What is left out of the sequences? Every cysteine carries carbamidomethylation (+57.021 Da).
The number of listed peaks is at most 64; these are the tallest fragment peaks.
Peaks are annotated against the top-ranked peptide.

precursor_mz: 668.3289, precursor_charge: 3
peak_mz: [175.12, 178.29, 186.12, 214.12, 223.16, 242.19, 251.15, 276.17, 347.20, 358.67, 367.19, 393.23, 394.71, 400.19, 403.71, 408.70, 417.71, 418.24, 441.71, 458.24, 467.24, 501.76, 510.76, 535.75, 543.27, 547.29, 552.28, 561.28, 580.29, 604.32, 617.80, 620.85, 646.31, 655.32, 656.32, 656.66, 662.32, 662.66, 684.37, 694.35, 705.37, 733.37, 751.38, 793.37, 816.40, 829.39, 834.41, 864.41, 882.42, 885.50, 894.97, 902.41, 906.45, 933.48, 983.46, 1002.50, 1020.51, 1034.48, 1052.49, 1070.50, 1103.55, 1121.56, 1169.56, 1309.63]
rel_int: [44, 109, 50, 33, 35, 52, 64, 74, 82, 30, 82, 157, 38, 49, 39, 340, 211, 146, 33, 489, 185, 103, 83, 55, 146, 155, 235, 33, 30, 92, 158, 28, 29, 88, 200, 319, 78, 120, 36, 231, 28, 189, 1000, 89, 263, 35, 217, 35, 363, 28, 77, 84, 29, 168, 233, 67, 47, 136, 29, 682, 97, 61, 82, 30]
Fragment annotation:
- y1, 175.12
- y2, 276.17
- y3, 347.20
- y4, 418.24
- y5, 547.29
- y6, 694.35
- y7, 751.38
- y8, 882.42
- y8 2+, 441.71
- y9, 983.46
- y10, 1070.50
- y10 2+, 535.75
- y11, 1169.56
- b2, 251.15
- b4, 393.23
- b6, 604.32
- b7, 733.37
- b7 2+, 367.19
- b8, 834.41
- b8 2+, 417.71
- b9, 933.48
- b9 2+, 467.24
- b10, 1020.51
- b10 2+, 510.76
- b11, 1121.56
- b11 2+, 561.28
- b13, 1309.63
- b13 2+, 655.32
- b15 2+, 793.37
- b17 2+, 864.41
- y10-H2O, 1052.49
- b7-NH3 2+, 358.67
- b8-H2O, 816.40
- b8-H2O 2+, 408.70
- b9-H2O 2+, 458.24
- b10-H2O, 1002.50
- b10-H2O 2+, 501.76
- b11-H2O, 1103.55
- b11-H2O 2+, 552.28
- b12-H2O 2+, 617.80
- b13-H2O 2+, 646.31
- a2, 223.16
- a7, 705.37
- precursor-H2O 3+, 662.32
- precursor-NH3 3+, 662.66
Best match: HIAAPNETVSTMGFEAATR (confidence 0.99)
Precursor mass error: +3.5 ppm
Explained intensity: 82%
Cleavages seen: 15 of 18
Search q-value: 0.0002
Measured neutral mass: 2001.965 Da
Residues whose order the peaks leave open: H1-I2, P5-N6

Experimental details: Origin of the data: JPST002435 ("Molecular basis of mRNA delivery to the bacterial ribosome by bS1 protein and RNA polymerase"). Organism(s): Escherichia coli. Conditions of this sample: fraction: peptide SEC fraction 9. Digestion protease: trypsin. Recorded with HCD fragmentation (instrument: Orbitrap Fusion Lumos).